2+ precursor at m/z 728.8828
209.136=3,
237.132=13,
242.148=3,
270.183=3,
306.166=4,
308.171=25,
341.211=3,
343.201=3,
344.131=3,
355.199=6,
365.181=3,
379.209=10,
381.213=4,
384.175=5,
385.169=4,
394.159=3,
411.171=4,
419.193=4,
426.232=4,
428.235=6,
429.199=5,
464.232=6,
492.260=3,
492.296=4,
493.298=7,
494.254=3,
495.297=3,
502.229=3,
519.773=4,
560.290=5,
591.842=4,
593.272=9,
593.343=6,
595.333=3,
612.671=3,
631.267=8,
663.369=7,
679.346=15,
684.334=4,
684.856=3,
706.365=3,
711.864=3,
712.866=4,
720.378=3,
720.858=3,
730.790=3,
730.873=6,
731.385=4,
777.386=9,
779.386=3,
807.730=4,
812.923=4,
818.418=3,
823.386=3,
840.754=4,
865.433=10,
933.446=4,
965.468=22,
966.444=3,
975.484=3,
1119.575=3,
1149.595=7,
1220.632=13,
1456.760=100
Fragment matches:
* 464.232 = y4
* 593.272 = y5
* 706.365 = y6
* 777.386 = y7
* 965.468 = y9
* 1149.595 = y11
* 1220.632 = y12
* 679.346 = y13 2+
* 237.132 = b2
* 308.171 = b3
* 379.209 = b4
* 492.296 = b5
* 593.343 = b6
* 209.136 = a2
* 720.378 = prec-NH3 2+
* 1456.760 = prec
Peptide call: VHAAITSAIEGMTR - 99%
Modifications: none
Intensity explained: 56%
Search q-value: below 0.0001
Protein match: EcsC family protein (CCNA_01786, A0A0H3CAB3)
Location: 40-53
Protein's organism: Caulobacter vibrioides

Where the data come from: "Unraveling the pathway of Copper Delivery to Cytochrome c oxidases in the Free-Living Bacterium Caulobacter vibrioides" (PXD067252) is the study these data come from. The sample was taken from Caulobacter vibrioides NA1000. The digesting enzyme was trypsin. Instrument: timsTOF Pro.